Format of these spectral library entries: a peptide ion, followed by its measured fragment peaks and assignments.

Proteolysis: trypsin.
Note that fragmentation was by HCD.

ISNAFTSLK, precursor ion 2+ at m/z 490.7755
86.097(9999) [immonium L/I]
173.129(1279) [a2]
867.456(1208) [y8]
110.072(770)
72.082(759)
780.423(704) [y7]
120.081(668) [immonium F]
201.124(622) [b2]
87.056(583) [immonium N]
69.071(507)
448.277(483) [y4]
147.113(468) [y1]
595.346(459) [y5]
347.229(392) [y3]
136.076(385)
666.383(334) [y6]
70.066(324)
129.103(320) [y1-H2O]
175.120(254)
84.081(253) [immonium K-NH3]
202.083(248) [internal-SN]
84.045(240)
273.120(227) [internal-SNA]
130.087(217) [y1-NH3]
199.180(211)
477.242(205)
260.197(201) [y2]
186.087(190) [internal-NA]
158.092(187) [internal-NA-CO]
101.071(178)
850.441(163)
183.113(157) [b2-H2O]
763.400(150) [y7-NH3]
849.443(146) [y8-H2O]
866.423(139)
333.156(130) [internal-NAF]
375.169(128)
104.054(128)
191.082(107)
102.056(104)
318.146(101)
Estimated probability: 99%